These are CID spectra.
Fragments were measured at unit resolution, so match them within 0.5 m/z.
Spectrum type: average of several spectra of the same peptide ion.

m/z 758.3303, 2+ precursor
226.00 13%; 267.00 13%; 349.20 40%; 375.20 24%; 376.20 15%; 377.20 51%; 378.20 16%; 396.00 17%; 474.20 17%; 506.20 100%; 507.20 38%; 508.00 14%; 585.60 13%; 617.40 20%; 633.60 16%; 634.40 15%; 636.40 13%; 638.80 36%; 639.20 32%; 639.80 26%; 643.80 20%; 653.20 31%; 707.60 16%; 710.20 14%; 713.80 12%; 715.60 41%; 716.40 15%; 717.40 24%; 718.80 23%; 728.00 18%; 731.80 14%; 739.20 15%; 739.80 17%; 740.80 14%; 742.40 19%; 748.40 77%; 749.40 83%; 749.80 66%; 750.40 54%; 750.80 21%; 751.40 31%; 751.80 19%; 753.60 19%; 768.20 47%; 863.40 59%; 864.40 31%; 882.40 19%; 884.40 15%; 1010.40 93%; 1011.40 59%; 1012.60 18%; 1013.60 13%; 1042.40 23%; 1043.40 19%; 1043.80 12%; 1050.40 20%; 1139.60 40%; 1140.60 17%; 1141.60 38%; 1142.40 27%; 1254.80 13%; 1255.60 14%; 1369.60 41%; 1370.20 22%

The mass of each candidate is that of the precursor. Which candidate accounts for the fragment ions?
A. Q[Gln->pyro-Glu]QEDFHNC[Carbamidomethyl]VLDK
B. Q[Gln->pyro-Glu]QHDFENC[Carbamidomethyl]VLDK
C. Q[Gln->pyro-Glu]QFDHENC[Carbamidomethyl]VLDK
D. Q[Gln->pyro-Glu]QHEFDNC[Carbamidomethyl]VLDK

It's D: Q[Gln->pyro-Glu]QHEFDNC[Carbamidomethyl]VLDK. How many b and y ions match? 11 for A, 14 for B, 13 for C and 17 for D.

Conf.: 99%
Explained peaks: 349.20 a3, 375.20 y3, 377.20 b3, 378.20 b3 isotope, 474.20 y4, 506.20 b4, 507.20 b4 isotope, 617.40 y5-NH3, 638.80 y10 2+, 653.20 b5, 748.40 y6, 749.40 precursor-H2O 2+, 768.20 b6, 863.40 y7, 864.40 y7 isotope, 882.40 b7, 1010.40 y8, 1011.40 y8 isotope, 1042.40 b8, 1043.40 b8 isotope, 1139.60 y9, 1140.60 y9 isotope, 1369.60 b11